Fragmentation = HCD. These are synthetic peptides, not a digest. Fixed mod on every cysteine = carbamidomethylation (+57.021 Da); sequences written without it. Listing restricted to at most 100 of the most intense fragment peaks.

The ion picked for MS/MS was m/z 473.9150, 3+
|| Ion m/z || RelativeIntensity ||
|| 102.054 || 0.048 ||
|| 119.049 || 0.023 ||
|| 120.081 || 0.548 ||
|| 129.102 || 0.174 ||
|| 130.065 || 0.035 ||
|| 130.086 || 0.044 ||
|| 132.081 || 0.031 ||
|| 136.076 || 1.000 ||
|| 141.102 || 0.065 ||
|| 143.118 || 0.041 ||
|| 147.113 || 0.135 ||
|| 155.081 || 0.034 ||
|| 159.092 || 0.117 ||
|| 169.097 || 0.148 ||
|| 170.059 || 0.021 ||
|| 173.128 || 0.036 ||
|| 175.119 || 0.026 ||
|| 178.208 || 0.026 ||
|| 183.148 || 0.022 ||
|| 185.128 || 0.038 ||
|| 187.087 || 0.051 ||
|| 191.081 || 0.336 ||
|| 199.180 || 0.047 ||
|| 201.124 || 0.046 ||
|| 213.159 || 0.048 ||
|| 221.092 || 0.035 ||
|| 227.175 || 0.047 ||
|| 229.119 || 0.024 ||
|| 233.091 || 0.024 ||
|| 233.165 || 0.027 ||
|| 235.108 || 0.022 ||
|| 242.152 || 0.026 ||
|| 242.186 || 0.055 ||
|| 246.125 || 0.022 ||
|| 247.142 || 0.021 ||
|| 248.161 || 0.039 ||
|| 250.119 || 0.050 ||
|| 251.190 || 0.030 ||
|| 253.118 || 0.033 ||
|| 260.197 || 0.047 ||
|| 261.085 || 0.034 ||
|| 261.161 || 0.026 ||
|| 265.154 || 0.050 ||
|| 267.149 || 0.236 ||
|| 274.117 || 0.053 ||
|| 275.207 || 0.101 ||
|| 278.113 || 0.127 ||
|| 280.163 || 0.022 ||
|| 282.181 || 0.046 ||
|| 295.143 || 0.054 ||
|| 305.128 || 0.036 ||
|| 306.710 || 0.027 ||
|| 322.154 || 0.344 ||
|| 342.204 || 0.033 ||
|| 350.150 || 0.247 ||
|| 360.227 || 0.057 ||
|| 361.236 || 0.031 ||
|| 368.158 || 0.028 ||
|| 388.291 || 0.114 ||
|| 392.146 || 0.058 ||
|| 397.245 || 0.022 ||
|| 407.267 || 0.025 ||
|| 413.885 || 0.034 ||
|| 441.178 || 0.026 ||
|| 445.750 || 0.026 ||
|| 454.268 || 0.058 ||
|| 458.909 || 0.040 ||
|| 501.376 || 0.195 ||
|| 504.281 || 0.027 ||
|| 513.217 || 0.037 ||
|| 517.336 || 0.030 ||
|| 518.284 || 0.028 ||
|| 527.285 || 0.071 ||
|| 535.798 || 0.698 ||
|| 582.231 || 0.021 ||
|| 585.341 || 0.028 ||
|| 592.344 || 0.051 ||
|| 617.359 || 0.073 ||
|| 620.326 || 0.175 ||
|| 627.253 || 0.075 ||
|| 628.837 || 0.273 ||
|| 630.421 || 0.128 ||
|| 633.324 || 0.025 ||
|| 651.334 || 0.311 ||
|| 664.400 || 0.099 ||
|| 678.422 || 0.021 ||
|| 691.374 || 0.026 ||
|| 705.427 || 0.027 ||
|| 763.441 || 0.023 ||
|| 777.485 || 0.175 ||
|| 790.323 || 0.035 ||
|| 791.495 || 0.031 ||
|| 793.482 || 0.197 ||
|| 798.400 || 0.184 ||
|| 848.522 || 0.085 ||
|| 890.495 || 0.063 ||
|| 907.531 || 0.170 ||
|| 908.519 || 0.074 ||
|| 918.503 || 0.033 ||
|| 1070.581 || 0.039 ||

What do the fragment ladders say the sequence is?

The neutral mass is 1418.723 Da for the 3+ precursor at m/z 473.9150.

y ions read from the C-terminal end; the starting point is water plus a proton (19.018):
y1 147.113: +128.095 = K
y2 275.207: +128.094 = K
y3 388.291: +113.084 = L/I
y4 501.376: +113.085 = L/I
y5 630.421: +129.045 = E
y6 793.482: +163.061 = Y
y7 907.531: +114.049 = N
y8 1070.581: +163.050 = Y
Delta (MH+ - last y): 349.15 = possibly W + Y (order not shown)

From a start of one proton (1.007), the b ions read from the N-terminal end:
b2 350.150: +349.143 = possibly W + Y (order not shown)
b3 513.217: +163.067 = Y
b4 627.253: +114.036 = N
b5 790.323: +163.070 = Y

Reading, N- to C-terminus: [349.143 Da]YNYELLKK (unresolved stretches are given as masses). L = Leu or Ile.

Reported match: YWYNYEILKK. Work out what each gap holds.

349.143: YW, 349.143 by calculation
Whole peptide: calculated 1418.723 Da, measured 1418.723.

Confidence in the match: 0.99
Interpreted peaks:
102.054,imm. E
129.102,y1-H2O
130.086,y1-NH3
136.076,imm. Y
147.113,y1
159.092,imm. W
199.180,int(IL-CO)
227.175,int(IL)
242.186,int(LK)
250.119,int(YN-CO)
251.190,y4²⁺
275.207,y2
278.113,int(YN)
306.710,y5-H2O²⁺
322.154,a2
350.150,b2
388.291,y3
397.245,y6²⁺
441.178,int(YNY)
445.750,y7-NH3²⁺
454.268,y7²⁺
501.376,y4
513.217,b3
527.285,y8-NH3²⁺
535.798,y8²⁺
620.326,y9-NH3²⁺
627.253,b4
628.837,y9²⁺
630.421,y5
790.323,b5
793.482,y6
890.495,y7-NH3
907.531,y7
1070.581,y8